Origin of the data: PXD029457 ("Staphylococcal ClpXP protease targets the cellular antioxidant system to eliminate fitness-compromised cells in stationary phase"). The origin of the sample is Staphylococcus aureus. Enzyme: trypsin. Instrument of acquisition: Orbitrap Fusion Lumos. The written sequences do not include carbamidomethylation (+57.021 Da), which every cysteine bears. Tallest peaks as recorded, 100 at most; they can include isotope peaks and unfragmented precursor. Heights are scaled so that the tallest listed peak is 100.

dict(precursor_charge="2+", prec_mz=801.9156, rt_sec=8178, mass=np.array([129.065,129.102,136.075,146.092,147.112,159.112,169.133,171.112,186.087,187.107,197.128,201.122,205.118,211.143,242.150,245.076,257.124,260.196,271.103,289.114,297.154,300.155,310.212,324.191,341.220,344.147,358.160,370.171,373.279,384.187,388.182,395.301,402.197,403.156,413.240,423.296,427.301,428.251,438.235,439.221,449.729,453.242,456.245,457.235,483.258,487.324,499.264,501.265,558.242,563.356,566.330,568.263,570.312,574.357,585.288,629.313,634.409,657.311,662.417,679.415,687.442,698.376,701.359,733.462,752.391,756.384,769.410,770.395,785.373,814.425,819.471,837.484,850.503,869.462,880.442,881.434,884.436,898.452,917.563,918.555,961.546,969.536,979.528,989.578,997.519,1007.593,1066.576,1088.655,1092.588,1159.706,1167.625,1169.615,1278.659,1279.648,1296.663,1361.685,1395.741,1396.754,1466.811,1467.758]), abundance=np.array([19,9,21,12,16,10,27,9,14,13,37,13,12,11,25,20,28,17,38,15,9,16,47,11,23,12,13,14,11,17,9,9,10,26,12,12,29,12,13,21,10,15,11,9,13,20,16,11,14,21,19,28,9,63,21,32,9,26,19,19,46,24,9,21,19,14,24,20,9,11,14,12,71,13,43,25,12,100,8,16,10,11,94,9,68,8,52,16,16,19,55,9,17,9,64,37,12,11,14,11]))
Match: QLVDEIAEVLSNSVS
Probability correct: 99%
Mods: none; Formula: C68H115N17O27; Calculated mass: 1601.8148 Da; Bonds covered: 9 of 14; Protein: Large ribosomal subunit protein uL10 (rplJ, P66048); Position in protein: 10-24; Neutral mass: 1601.817 Da; Termini: one end was not made by the enzyme; Stretches of unproven order: Q1-L2, L10-S13, V14-S15
Peak assignments: 187.107 is y(2)-H2O | 205.118 is y(2) | 242.150 is b(2) | 271.103 is internal SNS-H2O | 289.114 is internal SNS | 300.155 is internal AEV | 324.191 is b(3)-NH3 | 341.220 is b(3) | 344.147 is internal VDE | 358.160 is internal DEI | 388.182 is y(4)-H2O | 402.197 is internal LSNS | 413.240 is internal IAEV | 428.251 is a(4) | 438.235 is b(4)-H2O | 439.221 is b(4)-NH3 | 456.245 is b(4) | 568.263 is b(5)-NH3 | 585.288 is b(5) | 698.376 is b(6) | 752.391 is b(7)-NH3 | 769.410 is b(7) | 880.442 is b(8)-H2O | 881.434 is b(8)-NH3 | 898.452 is b(8) | 997.519 is b(9) | 1092.588 is b(10)-H2O | 1361.685 is y(13)